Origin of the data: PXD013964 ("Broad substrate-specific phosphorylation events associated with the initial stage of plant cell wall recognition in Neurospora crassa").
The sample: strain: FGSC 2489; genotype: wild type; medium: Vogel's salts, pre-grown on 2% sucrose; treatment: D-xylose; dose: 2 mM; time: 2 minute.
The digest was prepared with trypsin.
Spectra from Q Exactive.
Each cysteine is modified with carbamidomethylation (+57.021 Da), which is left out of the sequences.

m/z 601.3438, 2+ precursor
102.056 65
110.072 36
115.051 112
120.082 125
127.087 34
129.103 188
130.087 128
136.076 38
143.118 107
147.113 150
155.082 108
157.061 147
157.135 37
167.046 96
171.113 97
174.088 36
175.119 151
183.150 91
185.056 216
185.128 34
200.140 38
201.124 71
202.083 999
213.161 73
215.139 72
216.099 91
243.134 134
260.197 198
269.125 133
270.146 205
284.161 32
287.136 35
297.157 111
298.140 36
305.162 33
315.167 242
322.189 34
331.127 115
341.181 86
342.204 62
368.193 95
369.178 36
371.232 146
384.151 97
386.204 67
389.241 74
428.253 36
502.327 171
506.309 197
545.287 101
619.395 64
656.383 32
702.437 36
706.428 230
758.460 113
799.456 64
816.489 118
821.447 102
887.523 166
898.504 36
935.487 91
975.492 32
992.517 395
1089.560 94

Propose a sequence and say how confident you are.
SNLANTVLELK
Confidence in the match: 99%

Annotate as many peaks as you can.
202.083 b2, 315.167 b3, 185.056 b2-NH3, 260.197 y2, 129.103 y1-H2O, 502.327 y4, 887.523 y8, 147.113 y1, 371.232 y3-H2O, 243.134 int LE, 269.125 int ANT-H2O, 130.087 y1-NH3, 816.489 y7, 297.157 b3-H2O, 368.193 b4-H2O, 216.099 int NT, 389.241 y3, 213.161 int VL, 215.139 int LE-CO, 201.124 int TV, 386.204 b4, 102.056 imm(E), 799.456 y7-NH3, 342.204 int VLE, 157.135 int LA-CO, 702.437 y6, 369.178 b4-NH3, 174.088 a2, 428.253 int NTVL, 298.140 b3-NH3, 287.136 int ANT, 185.128 int LA

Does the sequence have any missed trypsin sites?
None.

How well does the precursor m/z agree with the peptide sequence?
Taking 601.3430 as the calculated m/z, the error equals +1.4 ppm.

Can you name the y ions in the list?
y1, y2, y3, y4, y6, y7 and y8.